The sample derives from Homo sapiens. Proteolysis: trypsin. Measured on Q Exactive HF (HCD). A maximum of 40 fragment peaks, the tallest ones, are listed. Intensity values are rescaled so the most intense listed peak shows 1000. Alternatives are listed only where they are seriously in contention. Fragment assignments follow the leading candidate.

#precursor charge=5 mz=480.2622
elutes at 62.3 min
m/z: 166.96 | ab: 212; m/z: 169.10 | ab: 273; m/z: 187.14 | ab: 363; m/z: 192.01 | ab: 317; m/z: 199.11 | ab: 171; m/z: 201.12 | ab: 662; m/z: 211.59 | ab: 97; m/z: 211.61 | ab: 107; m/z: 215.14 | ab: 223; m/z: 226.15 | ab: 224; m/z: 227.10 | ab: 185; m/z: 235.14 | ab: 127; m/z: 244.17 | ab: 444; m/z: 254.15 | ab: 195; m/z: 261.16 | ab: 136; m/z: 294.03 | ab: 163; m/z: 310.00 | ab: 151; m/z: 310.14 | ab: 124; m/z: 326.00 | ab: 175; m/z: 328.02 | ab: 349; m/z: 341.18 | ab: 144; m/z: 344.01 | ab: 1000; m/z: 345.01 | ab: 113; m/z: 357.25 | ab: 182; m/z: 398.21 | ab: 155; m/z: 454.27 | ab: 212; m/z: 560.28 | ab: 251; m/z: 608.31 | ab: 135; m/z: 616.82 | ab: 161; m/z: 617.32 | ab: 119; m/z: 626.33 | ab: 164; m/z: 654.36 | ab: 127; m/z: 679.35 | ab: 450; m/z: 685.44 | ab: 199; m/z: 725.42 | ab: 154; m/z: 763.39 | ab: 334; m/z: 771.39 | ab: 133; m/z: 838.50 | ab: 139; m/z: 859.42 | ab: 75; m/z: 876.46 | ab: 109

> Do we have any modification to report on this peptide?
No.

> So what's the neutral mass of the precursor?
It comes to 2396.275 Da, via (m/z − 1.00728) × 5.

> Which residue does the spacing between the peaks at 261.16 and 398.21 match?
That is a gap of 137.05, so it matches histidine (H) (residue mass 137.06).

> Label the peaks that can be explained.
187.14 is a2 | 215.14 is b2 | 244.17 is a3 | 254.15 is b3-18 | 261.16 is y2 | 341.18 is int(PKD) | 398.21 is y3 | 454.27 is int(IPKD) | 560.28 is y9^2 | 608.31 is y5-18 | 616.82 is y10^2 | 626.33 is y5 | 725.42 is b7 | 763.39 is y6 | 771.39 is y13-18^2 | 838.50 is b8 | 876.46 is y7

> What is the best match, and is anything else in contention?
LTGIPKDLPETLNELHLDHNK
Match probability: 99%

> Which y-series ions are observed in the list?
y2, y3, y5, y6, y7, y9 and y10.

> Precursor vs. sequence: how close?
The calculated value is m/z 480.2613, and the resulting error is +1.9 ppm.

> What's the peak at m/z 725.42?
At m/z 725.42: b7, corresponding to the first 7 residues (LTGIPKD), charge 1+.

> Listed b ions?
b2, b7 and b8.